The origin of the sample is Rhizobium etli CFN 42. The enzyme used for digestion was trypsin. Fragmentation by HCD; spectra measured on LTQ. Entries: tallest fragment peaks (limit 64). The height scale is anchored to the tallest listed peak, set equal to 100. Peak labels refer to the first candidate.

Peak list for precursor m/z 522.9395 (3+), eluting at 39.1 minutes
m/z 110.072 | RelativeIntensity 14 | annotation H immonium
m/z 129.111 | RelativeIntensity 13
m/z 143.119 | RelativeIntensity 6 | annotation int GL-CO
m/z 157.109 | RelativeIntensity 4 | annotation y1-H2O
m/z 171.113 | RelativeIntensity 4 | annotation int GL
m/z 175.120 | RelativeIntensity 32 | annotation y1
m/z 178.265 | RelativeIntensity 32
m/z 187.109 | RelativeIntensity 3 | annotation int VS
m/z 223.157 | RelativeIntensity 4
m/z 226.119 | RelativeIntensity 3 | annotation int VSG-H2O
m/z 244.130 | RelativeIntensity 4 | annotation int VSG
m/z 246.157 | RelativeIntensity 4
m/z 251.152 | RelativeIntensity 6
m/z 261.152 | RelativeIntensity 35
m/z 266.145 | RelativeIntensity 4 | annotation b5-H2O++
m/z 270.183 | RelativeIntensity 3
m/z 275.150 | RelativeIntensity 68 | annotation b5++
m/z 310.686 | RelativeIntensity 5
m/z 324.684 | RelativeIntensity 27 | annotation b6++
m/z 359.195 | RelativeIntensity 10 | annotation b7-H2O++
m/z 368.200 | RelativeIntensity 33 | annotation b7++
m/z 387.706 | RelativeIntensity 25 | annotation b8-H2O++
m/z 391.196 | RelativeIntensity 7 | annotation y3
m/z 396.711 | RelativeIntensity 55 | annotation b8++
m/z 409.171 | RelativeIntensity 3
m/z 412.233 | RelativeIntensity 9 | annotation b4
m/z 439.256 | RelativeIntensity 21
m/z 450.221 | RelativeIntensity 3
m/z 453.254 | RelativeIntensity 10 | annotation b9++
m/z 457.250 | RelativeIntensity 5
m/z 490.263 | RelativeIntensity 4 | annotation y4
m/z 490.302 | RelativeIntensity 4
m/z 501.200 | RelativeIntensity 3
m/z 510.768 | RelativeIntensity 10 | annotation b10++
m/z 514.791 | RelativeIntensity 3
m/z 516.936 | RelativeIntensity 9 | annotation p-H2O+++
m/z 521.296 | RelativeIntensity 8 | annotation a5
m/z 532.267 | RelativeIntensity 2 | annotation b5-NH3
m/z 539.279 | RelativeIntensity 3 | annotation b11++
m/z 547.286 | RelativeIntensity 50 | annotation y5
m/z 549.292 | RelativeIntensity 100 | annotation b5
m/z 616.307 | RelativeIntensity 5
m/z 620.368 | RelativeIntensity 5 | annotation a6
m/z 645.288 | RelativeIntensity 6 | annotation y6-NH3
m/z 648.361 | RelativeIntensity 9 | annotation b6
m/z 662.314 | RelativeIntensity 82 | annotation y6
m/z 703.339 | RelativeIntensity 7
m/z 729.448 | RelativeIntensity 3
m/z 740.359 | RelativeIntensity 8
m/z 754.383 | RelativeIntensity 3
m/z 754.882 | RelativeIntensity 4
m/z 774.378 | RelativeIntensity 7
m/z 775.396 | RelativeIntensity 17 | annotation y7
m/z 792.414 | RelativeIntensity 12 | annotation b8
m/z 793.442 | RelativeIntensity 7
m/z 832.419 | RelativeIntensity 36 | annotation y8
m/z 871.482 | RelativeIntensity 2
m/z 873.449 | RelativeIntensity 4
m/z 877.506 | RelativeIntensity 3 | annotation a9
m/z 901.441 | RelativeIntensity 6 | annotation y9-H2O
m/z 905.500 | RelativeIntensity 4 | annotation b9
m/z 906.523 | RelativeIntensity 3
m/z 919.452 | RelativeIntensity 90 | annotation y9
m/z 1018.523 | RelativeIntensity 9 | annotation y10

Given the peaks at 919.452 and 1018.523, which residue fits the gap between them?
The match is valine (V): gap 99.071, residue mass 99.068.

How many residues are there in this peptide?
The peptide is 15 residues long.

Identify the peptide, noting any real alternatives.
RPASHVSGLN(deam)GVTDR
Confidence: 99%

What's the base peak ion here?
m/z 549.292 corresponds to b5, i.e. the first 5 residues (RPASH), charge 1+.

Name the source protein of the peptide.
Type IV secretion system protein (virB11a, Q2K2E2), residues 105 to 119.

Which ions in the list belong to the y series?
y1, y3, y4, y5, y6, y7, y8, y9 and y10.